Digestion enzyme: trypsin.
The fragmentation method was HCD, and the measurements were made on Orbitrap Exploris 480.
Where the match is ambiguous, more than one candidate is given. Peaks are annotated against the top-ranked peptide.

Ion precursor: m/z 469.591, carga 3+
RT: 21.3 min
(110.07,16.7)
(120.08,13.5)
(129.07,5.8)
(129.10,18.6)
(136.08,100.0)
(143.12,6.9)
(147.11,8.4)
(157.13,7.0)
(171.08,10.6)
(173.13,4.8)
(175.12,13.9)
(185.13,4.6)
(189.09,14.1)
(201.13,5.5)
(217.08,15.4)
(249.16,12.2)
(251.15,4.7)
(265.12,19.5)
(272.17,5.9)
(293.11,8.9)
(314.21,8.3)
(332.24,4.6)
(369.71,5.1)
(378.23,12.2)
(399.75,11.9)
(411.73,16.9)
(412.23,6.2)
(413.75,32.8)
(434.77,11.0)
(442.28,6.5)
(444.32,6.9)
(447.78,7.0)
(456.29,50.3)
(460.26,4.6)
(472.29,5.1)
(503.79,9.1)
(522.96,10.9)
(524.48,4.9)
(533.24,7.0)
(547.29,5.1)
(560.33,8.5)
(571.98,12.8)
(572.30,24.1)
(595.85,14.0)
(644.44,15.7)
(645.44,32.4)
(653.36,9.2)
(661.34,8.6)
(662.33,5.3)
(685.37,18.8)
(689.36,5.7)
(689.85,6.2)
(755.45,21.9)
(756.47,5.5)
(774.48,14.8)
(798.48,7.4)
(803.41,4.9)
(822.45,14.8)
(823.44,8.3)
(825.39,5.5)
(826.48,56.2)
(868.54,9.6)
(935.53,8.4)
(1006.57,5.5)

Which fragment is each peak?
110.07: Imm-H
136.08: Imm-Y
175.12: y1
189.09: a2
217.08: b2
272.17: y2
411.73: y6^2
503.79: y8^2
560.33: y9^2
572.30: y4
595.85: y10^2
653.36: y11^2
685.37: y5
822.45: y6
935.53: y7
1006.57: y8

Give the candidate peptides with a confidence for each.
TDALALHLYHPR - confident